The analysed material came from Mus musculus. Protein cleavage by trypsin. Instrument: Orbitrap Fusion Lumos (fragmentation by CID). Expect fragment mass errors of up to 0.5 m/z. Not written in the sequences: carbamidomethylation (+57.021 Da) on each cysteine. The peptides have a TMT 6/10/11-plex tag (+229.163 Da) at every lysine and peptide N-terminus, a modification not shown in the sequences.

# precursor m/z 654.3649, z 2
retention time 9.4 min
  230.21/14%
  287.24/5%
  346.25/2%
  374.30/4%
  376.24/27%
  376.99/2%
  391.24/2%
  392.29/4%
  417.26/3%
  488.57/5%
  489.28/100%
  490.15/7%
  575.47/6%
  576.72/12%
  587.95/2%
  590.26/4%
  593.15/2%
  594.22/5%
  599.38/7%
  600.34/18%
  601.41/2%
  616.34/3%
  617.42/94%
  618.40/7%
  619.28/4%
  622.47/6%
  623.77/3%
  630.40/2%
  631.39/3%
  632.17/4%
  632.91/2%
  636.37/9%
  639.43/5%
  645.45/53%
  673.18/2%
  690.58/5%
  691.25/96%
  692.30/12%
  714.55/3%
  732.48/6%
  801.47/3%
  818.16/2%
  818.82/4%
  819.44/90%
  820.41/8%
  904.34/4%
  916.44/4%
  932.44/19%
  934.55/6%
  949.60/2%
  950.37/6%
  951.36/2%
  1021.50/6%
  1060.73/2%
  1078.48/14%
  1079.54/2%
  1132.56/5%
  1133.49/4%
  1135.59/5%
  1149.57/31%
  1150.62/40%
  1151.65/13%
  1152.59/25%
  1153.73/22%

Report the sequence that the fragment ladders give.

With m/z 654.3649 and charge 2+, the precursor has a neutral mass of 1306.715 Da.

y-ion series, C-terminus onward, starting at 19.018 (water plus a proton):
y1 376.24: +357.22 = K(+229.16)
y3 617.42: +241.18 = maybe L/I + Q; order not shown
y4 732.48: +115.06 = D
y5 819.44: +86.96 = S
y6 934.55: +115.11 = D
y7 1021.50: +86.95 = S
Remaining mass between the last y ion and MH+: 286.22 = G with the terminal +229.16

b ladder, read from the N-terminal end, beginning with a proton (1.007):
b1 287.24: +286.23 = G with the terminal +229.16
b2 374.30: +87.06 = S
b ion 691.25: +316.95 = maybe M + W; order not shown
b ion 932.44: +241.19 = maybe L/I + Q; order not shown
From the last b ion up to MH+ less water: 357.27 = K(+229.16)

That gives GSDSD[gap 241.19]K; these steps do not settle the rest.

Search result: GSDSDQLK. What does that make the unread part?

241.19 = QL (calculated 241.143)
Total: 1306.713 Da calculated, 1306.715 Da from the precursor.

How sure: confident, 99%
Labelled peaks: 376.24 (y1), 617.42 (y3), 732.48 (y4), 819.44 (y5), 934.55 (y6), 1021.50 (y7), 287.24 (b1), 374.30 (b2), 691.25 (b5), 932.44 (b7), 599.38 (y3-18), 600.34 (y3-17), 916.44 (y6-18), 346.25 (a2), 489.28 (b3 or y2), 645.45 (precursor-18^2), 601.41 (y3-17 isotope), 618.40 (y3 isotope), 692.30 (b5 isotope), 820.41 (y5 isotope)